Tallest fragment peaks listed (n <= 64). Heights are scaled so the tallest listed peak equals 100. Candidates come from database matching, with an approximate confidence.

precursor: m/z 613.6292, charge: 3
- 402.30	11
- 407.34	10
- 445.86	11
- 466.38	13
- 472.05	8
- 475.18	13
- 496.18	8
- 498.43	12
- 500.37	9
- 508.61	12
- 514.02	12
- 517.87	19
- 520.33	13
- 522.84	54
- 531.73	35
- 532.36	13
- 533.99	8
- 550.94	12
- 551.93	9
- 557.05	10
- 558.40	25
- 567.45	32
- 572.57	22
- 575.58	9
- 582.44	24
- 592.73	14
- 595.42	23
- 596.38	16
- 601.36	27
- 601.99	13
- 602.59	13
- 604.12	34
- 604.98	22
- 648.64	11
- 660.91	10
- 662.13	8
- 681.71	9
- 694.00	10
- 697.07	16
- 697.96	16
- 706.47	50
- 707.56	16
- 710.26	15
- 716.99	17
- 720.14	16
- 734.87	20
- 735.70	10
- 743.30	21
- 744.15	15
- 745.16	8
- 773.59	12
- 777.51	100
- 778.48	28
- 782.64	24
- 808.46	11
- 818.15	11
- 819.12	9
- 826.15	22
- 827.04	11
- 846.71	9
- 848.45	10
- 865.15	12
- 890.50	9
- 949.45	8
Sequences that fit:
* FNRDADETIAWIMEK, 99%
Elemental formula: C81H123N21O26S
Calculated monoisotopic mass: 1837.8669 Da
Precursor error: -0.6 ppm
Share of listed intensity explained: 41%
Bonds covered: 9 of 14
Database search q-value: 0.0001
Protein match: Spectrin alpha chain (CGI_10025721, K1R401)
Species: Magallana gigas
Peak identities:
- 407.34: y3
- 520.33: y4
- 706.47: y5
- 777.51: y6
- 890.50: y7
- 445.86: y7++
- 846.71: y14++
- 604.12: b5
- 848.45: b7
- 949.45: b8
- 531.73: b9++
- 567.45: b10++
- 716.99: b12++
- 782.64: b13++
- 522.84: b9-H2O++
- 707.56: y5 iso1
- 778.48: y6 iso1

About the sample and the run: The sample material stems from Magallana gigas. The sample: material: gill mitochondria; extract: phosphoprotein-enriched mitochondrial proteins. Digestion was done with trypsin. Low-resolution MS/MS; allow 0.5 m/z on fragment masses.